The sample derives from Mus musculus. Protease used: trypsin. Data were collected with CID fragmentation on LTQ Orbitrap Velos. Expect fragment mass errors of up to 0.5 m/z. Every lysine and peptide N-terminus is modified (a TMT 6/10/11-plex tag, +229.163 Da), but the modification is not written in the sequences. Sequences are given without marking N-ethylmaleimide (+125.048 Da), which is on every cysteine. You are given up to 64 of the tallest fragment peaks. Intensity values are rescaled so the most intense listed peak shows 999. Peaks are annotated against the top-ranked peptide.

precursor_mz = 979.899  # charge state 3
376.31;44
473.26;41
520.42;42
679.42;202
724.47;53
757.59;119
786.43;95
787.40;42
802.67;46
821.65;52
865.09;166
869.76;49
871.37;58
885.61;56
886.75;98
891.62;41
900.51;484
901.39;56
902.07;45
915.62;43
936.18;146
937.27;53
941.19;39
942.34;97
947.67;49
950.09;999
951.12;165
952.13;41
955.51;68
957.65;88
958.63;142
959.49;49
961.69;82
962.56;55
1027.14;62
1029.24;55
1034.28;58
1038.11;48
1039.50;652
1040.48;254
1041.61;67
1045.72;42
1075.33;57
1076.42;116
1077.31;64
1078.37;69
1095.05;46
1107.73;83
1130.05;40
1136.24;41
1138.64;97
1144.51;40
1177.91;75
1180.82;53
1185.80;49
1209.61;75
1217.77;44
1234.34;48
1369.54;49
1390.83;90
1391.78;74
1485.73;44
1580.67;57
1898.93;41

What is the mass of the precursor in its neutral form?
2936.675 Da, calculated as (m/z − 1.00728) × 3.

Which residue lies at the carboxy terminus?
Lysine, i.e. K.

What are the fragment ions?
y(1) 376.31 | y(5) 724.47 | y(6) 871.37 | y(7) 942.34 | y(8) 1039.50 | y(9) 1138.64 | y(14) 1580.67 | y(16)++ 1027.14 | y(17)++ 1076.42 | y(20)++ 1234.34 | b(6) 786.43 | b(7) 885.61 | b(9)++ 679.42 | b(11)++ 757.59 | b(13)++ 865.09 | b(14)++ 900.51 | b(15) 1898.93 | b(15)++ 950.09 | b(17)++ 1034.28 | b(18)++ 1107.73 | b(19)++ 1136.24 | b(14)-H2O++ 891.62 | b(6) 13C 787.40 | y(8) 13C 1040.48

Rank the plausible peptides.
GALLSDVKDGVSQAVPAFGFGSK
Chance of being right: 0.99

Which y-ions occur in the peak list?
y1, y5, y6, y7, y8, y9, y14, y16, y17 and y20.